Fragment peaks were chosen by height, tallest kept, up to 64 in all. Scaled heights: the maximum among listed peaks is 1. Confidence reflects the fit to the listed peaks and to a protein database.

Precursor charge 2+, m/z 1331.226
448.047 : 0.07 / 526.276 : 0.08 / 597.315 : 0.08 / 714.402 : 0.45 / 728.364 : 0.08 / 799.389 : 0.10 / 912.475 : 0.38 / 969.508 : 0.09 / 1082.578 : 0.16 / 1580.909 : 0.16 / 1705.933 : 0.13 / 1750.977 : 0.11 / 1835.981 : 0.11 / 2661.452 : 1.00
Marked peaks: y6 at 714.402 | b5 at 526.276 | b6 +A at 597.315 | b8 +MA at 799.389 | b9 +L at 912.475 | b10 +G at 969.508 | b11 +L at 1082.578 | b17 at 1705.933 | prec at 2661.452
Match: FGIAHAMALGLGPWLAVEIPDLIEK
How sure: 90%
Monoisotopic mass: 2660.4400 Da; Matched intensity: 82%; Bonds covered: 8 of 24; From protein: Ubiquitin-fold modifier-conjugating enzyme 1 (v1g214407, A7SM54); Residues: 132-156; Neutral mass: 2660.437 Da

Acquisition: The sample is from Nematostella vectensis. The digest was prepared with trypsin. Acquisition instrument: Q Exactive. Fragments with a clear isotope pattern were recalculated as singly charged ions.